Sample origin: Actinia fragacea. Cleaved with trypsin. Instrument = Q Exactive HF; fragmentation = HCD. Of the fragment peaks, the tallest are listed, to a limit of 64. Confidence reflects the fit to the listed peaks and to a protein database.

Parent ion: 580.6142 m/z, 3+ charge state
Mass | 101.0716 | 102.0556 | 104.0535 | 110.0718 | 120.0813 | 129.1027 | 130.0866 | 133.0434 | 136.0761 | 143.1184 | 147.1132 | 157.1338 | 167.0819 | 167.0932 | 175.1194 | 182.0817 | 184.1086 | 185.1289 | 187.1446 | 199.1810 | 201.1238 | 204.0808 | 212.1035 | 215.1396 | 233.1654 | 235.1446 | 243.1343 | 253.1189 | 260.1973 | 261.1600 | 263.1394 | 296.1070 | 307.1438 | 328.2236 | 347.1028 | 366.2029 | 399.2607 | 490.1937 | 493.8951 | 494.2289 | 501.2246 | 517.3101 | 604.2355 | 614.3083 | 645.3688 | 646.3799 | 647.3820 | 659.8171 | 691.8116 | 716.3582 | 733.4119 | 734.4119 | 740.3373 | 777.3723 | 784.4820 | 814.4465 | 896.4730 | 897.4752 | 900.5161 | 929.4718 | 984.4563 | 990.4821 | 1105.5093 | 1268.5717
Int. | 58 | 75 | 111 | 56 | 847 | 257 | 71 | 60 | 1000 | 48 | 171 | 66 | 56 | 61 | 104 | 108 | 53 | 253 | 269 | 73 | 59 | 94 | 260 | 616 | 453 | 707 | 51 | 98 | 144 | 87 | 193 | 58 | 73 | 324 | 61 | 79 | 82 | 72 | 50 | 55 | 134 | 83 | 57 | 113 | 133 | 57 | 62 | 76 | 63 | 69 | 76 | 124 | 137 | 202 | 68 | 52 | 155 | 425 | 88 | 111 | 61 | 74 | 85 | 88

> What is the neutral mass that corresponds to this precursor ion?
With 1.00728 as the proton mass, (m/z − 1.00728) × 3 = 1738.821 Da.

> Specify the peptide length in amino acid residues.
Residues: 13.

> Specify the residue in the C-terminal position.
The residue is lysine (K).

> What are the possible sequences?
FLPNYDNVYLH(cam)C(cam)K, probability 0.90

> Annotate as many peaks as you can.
{"110.0718": "imm(H)", "120.0813": "imm(F)", "129.1027": "y1-H2O", "130.0866": "y1-NH3", "133.0434": "imm(C(cam))", "136.0761": "imm(Y)", "147.1132": "y1", "233.1654": "a2", "261.1600": "b2", "307.1438": "y2", "490.1937": "int(PNYD)", "493.8951": "y11+++", "494.2289": "y11+++ isotope", "501.2246": "y3", "604.2355": "int(PNYDN)", "614.3083": "y4", "691.8116": "y10++", "740.3373": "y11++", "777.3723": "y5", "990.4821": "y7", "1105.5093": "y8", "1268.5717": "y9"}